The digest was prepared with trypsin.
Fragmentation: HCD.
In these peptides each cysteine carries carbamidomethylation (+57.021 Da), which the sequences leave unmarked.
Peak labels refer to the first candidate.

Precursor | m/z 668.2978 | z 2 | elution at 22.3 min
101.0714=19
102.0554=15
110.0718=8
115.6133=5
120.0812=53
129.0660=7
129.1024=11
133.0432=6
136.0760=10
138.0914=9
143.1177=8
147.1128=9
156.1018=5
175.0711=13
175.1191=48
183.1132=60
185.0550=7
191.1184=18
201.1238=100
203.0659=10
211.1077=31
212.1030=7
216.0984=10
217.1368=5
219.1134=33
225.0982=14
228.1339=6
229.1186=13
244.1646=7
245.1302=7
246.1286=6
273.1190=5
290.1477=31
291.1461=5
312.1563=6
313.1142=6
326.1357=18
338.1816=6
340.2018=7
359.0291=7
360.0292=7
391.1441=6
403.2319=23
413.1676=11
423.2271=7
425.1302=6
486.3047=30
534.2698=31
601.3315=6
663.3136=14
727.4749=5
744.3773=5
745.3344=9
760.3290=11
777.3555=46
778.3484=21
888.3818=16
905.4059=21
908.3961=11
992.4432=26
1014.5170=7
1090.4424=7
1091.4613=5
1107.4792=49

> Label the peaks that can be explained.
175.1191 → y_1
290.1477 → y_2
403.2319 → y_3
534.2698 → y_4
663.3136 → y_5
777.3555 → y_6
905.4059 → y_7
992.4432 → y_8
1107.4792 → y_9
229.1186 → b_2
273.1190 → y_2-NH3
760.3290 → y_6-NH3
888.3818 → y_7-NH3
1090.4424 → y_9-NH3
211.1077 → b_2-H2O
326.1357 → b_3-H2O
413.1676 → b_4-H2O
102.0554 → a_1
201.1238 → a_2
175.0711 → internal-DS-CO
185.0550 → internal-DS-H2O
203.0659 → internal-DS
216.0984 → internal-SQ
217.1368 → internal-ML-CO
245.1302 → internal-ML
101.0714 → immonium Q

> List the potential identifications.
{"EVDSQNEMLDR": "high, 99%"}

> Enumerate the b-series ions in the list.
b2.